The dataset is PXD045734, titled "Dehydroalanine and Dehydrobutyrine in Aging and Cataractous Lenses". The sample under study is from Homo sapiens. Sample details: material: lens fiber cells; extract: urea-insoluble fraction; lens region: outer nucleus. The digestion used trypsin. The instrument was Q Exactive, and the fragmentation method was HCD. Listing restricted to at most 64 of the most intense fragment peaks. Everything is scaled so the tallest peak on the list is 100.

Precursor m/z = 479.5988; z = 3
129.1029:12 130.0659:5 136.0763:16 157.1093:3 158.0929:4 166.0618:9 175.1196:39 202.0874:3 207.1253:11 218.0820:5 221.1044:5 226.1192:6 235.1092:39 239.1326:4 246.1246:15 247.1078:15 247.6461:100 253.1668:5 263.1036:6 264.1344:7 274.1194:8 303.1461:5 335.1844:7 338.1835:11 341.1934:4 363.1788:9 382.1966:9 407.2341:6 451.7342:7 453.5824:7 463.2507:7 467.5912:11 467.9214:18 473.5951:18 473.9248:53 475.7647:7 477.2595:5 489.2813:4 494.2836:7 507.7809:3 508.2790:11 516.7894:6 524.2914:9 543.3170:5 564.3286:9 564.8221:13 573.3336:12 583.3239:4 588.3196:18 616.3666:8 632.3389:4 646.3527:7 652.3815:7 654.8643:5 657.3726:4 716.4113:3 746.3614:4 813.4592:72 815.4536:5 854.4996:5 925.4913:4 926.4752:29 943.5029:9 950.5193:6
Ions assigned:
175.12	y1+ +R
494.28	y3+ +YR
247.65	y3++
382.20	y6++ +PGD
516.79	y8++ +LR
573.33	y9++ +L
654.86	y10++ +Y
943.50	b8+
157.11	y1-H2O+
158.09	y1-NH3+
477.26	y3-NH3+
239.13	y3-NH3++
746.36	y6-NH3+
451.73	y7-NH3++
507.78	y8-H2O++
508.28	y8-NH3++
564.33	y9-H2O++
564.82	y9-NH3++
646.35	y10-NH3++
274.12	b2-H2O+
657.37	b5-NH3+
925.49	b8-H2O+
926.48	b8-NH3+
463.25	b8-H2O++
264.13	a2+
473.60	precursor-H2O+++
473.92	precursor-NH3+++
136.08	Y immonium
Putative peptide: QYLLRPGDYRR
Match confidence: 0.99
Runners-up: none found
Modified residues: none
Molecular formula: C64H101N21O17
Error: +4.3 ppm
Bonds covered: 6 of 10
From protein: Gamma-crystallin A (CRYGA, P11844)
Location: 143-153
Taxon: Homo sapiens
Precursor neutral mass: 1435.775 Da